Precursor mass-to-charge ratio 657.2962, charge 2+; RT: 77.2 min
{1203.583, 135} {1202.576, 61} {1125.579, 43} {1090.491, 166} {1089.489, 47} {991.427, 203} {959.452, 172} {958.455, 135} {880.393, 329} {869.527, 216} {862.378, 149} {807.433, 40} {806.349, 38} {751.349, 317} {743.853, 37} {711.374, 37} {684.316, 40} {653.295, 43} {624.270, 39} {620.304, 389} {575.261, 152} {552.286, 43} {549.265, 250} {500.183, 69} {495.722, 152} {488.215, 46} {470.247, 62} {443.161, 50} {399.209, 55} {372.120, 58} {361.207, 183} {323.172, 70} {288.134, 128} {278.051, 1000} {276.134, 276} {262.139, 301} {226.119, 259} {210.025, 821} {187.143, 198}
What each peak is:
262.139: y2
288.134: b3-H2O
361.207: y3
495.722: y9-H2O^2
549.265: y5
620.304: y6
751.349: y7
862.378: y8-H2O
880.393: y8
991.427: y9-NH3
Rank 1: ASFQEMAGMVDK
P(correct): 99%
Formula: C55H88N14O19S2; Theoretical neutral mass: 1312.5792 Da; Precursor error: -1.0 ppm; Explained intensity: 35%; Bond coverage: 6 of 11; Protein: Albumin 2 (alb2, Q03156); Location: 244-255; Species: Salmo salar; Order taken from the database: A1-Q4, G8-M9, D11-K12

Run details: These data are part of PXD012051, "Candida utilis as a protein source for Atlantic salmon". Material from Salmo salar was analysed. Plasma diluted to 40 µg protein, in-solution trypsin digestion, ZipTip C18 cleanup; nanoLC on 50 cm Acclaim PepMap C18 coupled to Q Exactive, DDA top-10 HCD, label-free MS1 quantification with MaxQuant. Sample details: material: blood plasma. Cleavage enzyme: trypsin. Instrument: Q Exactive.